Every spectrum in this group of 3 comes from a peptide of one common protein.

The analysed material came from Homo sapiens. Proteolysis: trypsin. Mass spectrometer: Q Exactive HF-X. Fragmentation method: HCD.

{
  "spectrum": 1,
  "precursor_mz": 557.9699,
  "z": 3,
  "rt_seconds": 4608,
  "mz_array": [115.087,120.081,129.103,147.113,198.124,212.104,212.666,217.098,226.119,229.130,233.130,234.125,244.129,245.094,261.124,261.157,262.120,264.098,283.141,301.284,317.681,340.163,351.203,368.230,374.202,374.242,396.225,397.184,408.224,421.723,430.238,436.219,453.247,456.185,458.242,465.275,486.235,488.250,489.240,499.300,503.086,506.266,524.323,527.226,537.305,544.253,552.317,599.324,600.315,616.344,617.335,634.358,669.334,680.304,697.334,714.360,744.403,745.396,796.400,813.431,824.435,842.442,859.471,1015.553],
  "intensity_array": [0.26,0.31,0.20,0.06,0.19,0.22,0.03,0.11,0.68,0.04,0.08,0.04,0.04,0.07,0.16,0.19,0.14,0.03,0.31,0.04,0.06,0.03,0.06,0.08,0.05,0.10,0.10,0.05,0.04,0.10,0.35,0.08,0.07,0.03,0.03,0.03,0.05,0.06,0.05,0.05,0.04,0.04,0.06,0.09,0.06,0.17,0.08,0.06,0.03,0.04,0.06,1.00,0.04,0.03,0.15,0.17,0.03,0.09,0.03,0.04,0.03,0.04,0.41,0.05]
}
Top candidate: FNPNAIGVPQPYLNK, 99%
Fragment annotation:
ion	m/z
y1 +K	147.11
y2 +N	261.16
y3 +L	374.24
y4 +Y	537.31
y5 +P	634.36
y5^2	317.68
y7 +PQ	859.47
y7^2	430.24
y9 +GV	1015.55
b2 +FN	262.12
b5 +PNA	544.25
b7 +IG	714.36
b8 +V	813.43
y1-18	129.10
y2-17	244.13
y5-17	617.34
y6-17	745.40
y7-17	842.44
y7-17^2	421.72
b2-17	245.09
b4-17	456.19
b5-17	527.23
b7-17	697.33
b8-17	796.40
a2	234.13
internal PQ-28	198.12
internal NP	212.10
internal PQ	226.12
internal PY-28	233.13
internal PY	261.12
internal PNA	283.14
internal PNAI	396.23
internal NPNA	397.18
internal PNAIG	453.25
internal PQPY	486.24
internal PYLN	488.25
internal PNAIGV	552.32
internal PQPYL	599.32
immonium F	120.08

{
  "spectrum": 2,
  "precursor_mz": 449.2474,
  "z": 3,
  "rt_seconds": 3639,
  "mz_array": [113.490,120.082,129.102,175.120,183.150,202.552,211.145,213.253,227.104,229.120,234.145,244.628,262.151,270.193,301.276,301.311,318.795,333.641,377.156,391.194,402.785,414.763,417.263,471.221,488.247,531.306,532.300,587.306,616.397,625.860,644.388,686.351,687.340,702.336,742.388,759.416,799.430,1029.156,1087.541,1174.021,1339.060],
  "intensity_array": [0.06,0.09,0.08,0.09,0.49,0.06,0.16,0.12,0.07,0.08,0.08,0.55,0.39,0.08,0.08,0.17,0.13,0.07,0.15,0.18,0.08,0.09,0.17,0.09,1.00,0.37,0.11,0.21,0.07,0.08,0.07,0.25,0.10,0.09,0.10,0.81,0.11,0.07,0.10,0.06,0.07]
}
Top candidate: RLFNLDVPESR, 99%
Fragment annotation:
ion	m/z
y1 +R	175.12
y2 +S	262.15
y3 +E	391.19
y4 +P	488.25
y4^2	244.63
y6 +DV	702.34
b2 +RL	270.19
b3 +F	417.26
b4 +N	531.31
b5 +L	644.39
b6 +D	759.42
y4-17	471.22
b6-17	742.39
a5	616.40
internal PE	227.10
internal LD	229.12
immonium F	120.08

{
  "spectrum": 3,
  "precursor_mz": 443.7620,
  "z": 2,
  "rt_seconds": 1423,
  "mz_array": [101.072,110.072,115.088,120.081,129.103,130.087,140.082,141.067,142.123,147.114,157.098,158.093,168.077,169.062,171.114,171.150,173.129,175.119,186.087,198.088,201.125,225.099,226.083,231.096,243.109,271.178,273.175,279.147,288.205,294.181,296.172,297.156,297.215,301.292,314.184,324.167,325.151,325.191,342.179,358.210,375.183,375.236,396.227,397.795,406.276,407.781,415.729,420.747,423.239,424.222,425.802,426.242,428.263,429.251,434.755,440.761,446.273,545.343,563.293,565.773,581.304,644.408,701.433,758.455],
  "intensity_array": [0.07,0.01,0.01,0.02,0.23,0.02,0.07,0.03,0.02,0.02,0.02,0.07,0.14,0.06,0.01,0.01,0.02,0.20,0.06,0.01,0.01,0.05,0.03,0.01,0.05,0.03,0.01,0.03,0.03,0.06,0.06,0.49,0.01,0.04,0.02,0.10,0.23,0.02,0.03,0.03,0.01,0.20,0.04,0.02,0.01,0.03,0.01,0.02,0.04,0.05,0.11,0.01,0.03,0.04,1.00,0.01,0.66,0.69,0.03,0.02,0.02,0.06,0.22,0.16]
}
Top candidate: QGGVVASLR, 99%
Fragment annotation:
ion	m/z
y1 +R	175.12
y2 +L	288.21
y3 +S	375.24
y4 +A	446.27
y5 +V	545.34
y5^2	273.18
y6 +V	644.41
y7 +G	701.43
y8 +G	758.46
b2 +QG	186.09
b3 +G	243.11
b4 +V	342.18
y2-17	271.18
y3-17	358.21
y4-18	428.26
y4-17	429.25
b2-18	168.08
b2-17	169.06
b3-18	225.10
b3-17	226.08
b4-18	324.17
b4-17	325.15
b5-18	423.24
b5-17	424.22
b7-18	581.30
a1	101.07
a2	158.09
a4	314.18
precursor-18^2	434.76
internal GV-28	129.10
internal GV	157.10
internal VA	171.11
internal SL-28	173.13
internal SL	201.13

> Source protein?
Cartilage intermediate layer protein 1 (CILP, O75339).

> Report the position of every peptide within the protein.
RLFNLDVPESR (740-750), FNPNAIGVPQPYLNK (842-856), QGGVVASLR (1165-1173).

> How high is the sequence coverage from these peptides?
35 of 1184 residues; coverage 3%.